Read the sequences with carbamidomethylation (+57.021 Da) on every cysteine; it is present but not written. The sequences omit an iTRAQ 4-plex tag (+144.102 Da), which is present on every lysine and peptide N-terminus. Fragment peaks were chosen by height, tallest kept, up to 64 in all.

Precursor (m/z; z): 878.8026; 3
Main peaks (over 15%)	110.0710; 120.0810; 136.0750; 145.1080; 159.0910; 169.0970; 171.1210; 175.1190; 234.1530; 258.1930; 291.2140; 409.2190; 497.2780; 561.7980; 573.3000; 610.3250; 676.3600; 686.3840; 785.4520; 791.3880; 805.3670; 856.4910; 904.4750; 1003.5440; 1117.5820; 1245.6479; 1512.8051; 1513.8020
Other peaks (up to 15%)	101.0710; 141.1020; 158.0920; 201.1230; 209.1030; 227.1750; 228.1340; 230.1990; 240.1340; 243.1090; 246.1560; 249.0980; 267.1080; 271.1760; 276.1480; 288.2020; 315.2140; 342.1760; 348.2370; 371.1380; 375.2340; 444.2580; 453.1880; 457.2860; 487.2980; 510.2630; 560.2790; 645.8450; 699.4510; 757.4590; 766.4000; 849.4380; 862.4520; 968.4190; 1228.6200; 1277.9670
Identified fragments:
- 175.1190: y1 +R
- 288.2020: y2 +L
- 375.2340: y3 +S
- 676.3600: y6 +TAE
- 791.3880: y7 +D
- 904.4750: y8 +L
- 1003.5440: y9 +V
- 1117.5820: y10 +N
- 1245.6479: y11 +Q
- 1512.8051: y14 +PAV
- 258.1930: b1 +L
- 444.2580: b3 +EG
- 573.3000: b4 +E
- 686.3840: b5 +L
- 785.4520: b6 +V
- 856.4910: b7 +A
- 497.2780: b8^2 +H
- 561.7980: b9^2 +E
- 610.3250: b10^2 +P
- 645.8450: b11^2 +A
- 158.0920: y1-17
- 271.1760: y2-17
- 1228.6200: y11-17
- 230.1990: a1
- 757.4590: a6
- 141.1020: int. PA-28
- 169.0970: int. PA
- 201.1230: int. SL
- 209.1030: int. AH
- 228.1340: int. VQ
- 243.1090: int. QN
- 249.0980: int. HE-18
- 267.1080: int. HE
- 342.1760: int. VQN
- 510.2630: int. PAVQN
- 101.0710: Imm-Q
- 110.0710: Imm-H
- 145.1080: whole tag
- 1513.8020: y14 13C
Likeliest peptide: LEGELVAHEPAVQNVLDTAESLR (firm)
Formula: C111[13C]3H188N31[15N]O39
Precursor mass error: +2.9 ppm
Share of listed intensity explained: 74%
Backbone bonds with an ion: 19 of 22
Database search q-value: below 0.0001
Protein match: Spectrin alpha chain, erythrocytic 1 (Spta1, P08032)
Location: 1756-1778
Observed mass: 2633.386 Da

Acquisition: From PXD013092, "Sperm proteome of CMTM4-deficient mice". The origin of the sample is Mus musculus. The sample: material: sperm; itraq mix: Cmtm4 knockout and wild type. The protease used was trypsin. Spectrometer: Q Exactive.